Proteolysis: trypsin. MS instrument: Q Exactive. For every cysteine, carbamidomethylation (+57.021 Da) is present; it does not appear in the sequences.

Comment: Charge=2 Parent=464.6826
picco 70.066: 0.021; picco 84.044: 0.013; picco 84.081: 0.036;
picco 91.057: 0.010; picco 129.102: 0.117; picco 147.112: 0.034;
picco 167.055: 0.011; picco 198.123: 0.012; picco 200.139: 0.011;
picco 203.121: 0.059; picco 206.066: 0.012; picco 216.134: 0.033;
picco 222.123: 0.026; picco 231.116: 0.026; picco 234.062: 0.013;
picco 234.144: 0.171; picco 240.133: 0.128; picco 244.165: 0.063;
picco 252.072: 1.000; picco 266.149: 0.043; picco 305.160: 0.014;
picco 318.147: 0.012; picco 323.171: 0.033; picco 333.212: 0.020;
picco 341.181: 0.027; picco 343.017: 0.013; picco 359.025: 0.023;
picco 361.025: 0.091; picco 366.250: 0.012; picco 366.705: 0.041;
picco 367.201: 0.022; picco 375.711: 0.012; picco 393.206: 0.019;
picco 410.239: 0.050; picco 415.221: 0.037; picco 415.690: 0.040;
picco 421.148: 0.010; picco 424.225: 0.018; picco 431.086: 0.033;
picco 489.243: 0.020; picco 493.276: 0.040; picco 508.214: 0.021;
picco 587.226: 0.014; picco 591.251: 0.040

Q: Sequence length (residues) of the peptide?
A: It contains 8 residues.

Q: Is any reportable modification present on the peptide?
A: Yes, the following: phosphorylation on T4 and phosphorylation on S6.

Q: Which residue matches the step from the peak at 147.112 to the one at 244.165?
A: Measured gap 97.053 versus residue mass 97.053: a match to proline (P).

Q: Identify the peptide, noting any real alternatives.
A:
1. APAT(+79.97)PS(+79.97)PK [firm, 99%]

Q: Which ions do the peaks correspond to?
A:
P immonium	70.07
K-NH3 immonium	84.08
y1-H2O	129.10
y1	147.11
b3-H2O	222.12
b3	240.13
y2	244.17
b4-H3PO4	323.17
y4-H3PO4	410.24
precursor-H3PO4(2+)	415.69
b4	421.15
y4	508.21
b6-H3PO4	587.23
y5-H3PO4	591.25